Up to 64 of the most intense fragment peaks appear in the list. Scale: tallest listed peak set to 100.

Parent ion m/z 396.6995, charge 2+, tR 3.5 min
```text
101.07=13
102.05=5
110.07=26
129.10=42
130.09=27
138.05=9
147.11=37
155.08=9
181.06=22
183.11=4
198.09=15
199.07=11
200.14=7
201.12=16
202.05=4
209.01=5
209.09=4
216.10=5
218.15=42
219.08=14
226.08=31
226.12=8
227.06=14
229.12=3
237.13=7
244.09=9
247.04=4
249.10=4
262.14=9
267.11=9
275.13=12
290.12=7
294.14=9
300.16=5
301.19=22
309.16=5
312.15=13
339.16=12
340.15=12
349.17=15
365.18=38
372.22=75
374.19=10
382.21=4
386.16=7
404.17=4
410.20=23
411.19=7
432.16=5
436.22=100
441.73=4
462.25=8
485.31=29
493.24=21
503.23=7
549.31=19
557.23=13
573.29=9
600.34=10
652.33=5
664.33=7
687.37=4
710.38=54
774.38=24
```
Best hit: QDIAM[Oxidation]AK, almost certain
Mods: oxidation on M5
Chemical formula: C32H57N9O12S
Precursor error: -0.4 ppm
Matched intensity: 62%
Cleavages seen: 6 of 6
Ion assignments:
101.07 → a1
129.10 → y1-H2O
130.09 → y1-NH3
147.11 → y1
200.14 → y2-H2O
201.12 → y2-NH3
216.10 → a2
218.15 → y2
219.08 → AM[Oxidation] internal
226.08 → b2-H2O
227.06 → b2-NH3
229.12 → DI internal
244.09 → b2
290.12 → AM[Oxidation]A internal
300.16 → DIA internal
301.19 → y3-CH4SO
339.16 → b3-H2O
340.15 → b3-NH3
365.18 → y3
372.22 → y4-CH4SO
410.20 → b4-H2O
411.19 → b4-NH3
436.22 → y4
485.31 → y5-CH4SO
549.31 → y5
557.23 → b5-H2O
664.33 → y6

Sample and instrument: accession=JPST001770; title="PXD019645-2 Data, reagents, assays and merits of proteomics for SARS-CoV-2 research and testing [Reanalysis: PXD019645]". Digestion of the proteins employed trypsin. Instrument | Orbitrap Fusion Lumos.